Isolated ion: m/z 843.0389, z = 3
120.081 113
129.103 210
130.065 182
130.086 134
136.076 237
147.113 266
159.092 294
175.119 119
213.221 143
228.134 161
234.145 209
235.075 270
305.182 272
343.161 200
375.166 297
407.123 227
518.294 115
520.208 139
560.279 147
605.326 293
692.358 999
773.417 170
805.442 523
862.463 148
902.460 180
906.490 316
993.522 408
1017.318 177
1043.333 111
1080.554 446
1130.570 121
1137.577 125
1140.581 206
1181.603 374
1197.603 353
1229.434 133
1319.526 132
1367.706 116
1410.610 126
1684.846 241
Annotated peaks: -
Proposed peptides: unknown

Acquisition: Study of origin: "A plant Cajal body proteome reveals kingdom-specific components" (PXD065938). The specimen is from Nicotiana benthamiana. Sample details: material: leaf; extract: streptavidin-enriched biotinylated proteins; treatment: biotin labelling; method: Q Exactive HF, top7; pooled peak list. The peptides come from proteins digested with trypsin. The peak lists were processed by MaxQuant, which moves fragments of known charge to their 1+ m/z.